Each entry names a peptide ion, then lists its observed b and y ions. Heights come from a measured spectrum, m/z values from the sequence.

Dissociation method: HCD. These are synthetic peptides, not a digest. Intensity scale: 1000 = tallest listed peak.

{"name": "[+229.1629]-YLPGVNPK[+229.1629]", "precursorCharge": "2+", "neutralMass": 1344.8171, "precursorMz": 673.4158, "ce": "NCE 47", "productMz": [376.276,393.234,473.328,506.318,587.371,660.392,686.440,743.461,759.460,840.514], "intensity": [290,1000,530,210,70,60,10,20,10,50], "annotation": ["y1","b1","y2","b2","y3","b4","y4","y5","b5","y6"]}

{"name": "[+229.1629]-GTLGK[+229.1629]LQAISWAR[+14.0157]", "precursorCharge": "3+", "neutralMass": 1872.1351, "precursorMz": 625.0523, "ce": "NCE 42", "productMz": [189.135,260.172,287.192,388.239,446.251,458.305,501.323,514.847,533.283,558.345,578.876,614.395,646.367,658.406,670.937,686.917,714.453,717.404,743.459,793.983,807.493,843.011,845.463,958.547,1156.745], "intensity": [1000,90,170,270,40,380,200,260,180,100,580,720,100,30,290,90,330,180,100,90,40,50,170,140,30], "annotation": ["y1","y2","b1","b2","y3","b5^2","b3","b6^2","y4","b4","b7^2","b8^2","y5","y9^2","b9^2","y10^2","b10^2","y6","y11^2","y12^2","b11^2","b12^2","y7","y8","b7"]}

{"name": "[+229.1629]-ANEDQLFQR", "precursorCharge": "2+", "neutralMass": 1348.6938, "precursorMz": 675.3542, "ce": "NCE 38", "productMz": [175.119,301.207,303.178,415.250,450.246,544.293,563.330,659.320,691.389,787.378,806.416,900.462,1047.531,1049.501], "intensity": [820,400,90,130,80,230,80,1000,850,540,100,310,140,110], "annotation": ["y1","b1","y2","b2","y3","b3","y4","b4","y5","b5","y6","b6","b7","y8"]}

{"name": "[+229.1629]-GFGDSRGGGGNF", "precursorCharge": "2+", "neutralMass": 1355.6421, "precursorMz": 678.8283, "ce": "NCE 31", "productMz": [166.086,280.129,287.192,425.224,434.260,453.735,491.282,508.215,510.757,539.267,596.289,606.308,664.316,693.341,751.348,866.375,923.397,1070.465,1077.527], "intensity": [30,20,60,80,40,20,30,20,20,20,170,910,20,50,1000,20,70,50,20], "annotation": ["y1","y2","b1","b6^2","b2","b7^2","b3","y6","b9^2","b10^2","b11^2","b4","y7","b5","y8","y9","y10","y11","b10"]}

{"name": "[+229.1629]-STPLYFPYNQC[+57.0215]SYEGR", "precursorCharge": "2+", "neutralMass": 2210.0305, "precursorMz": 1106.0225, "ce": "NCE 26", "productMz": [175.119,232.140,317.202,361.183,418.250,524.246,611.278,628.387,637.267,710.801,771.309,791.450,897.401,899.368,938.518,947.925,1013.411,1176.474,1198.635,1273.527,1312.677,1420.595,1583.658,1793.795], "intensity": [60,330,310,50,1000,20,40,310,20,20,70,590,120,40,730,50,70,20,40,490,40,200,70,120], "annotation": ["y1","y2","b1","y3","b2","y4","y5","b4","y10^2","y11^2","y6","b5","y14^2","y7","b6","y15^2","y8","y9","b8","y10","b9","y11","y12","y14"]}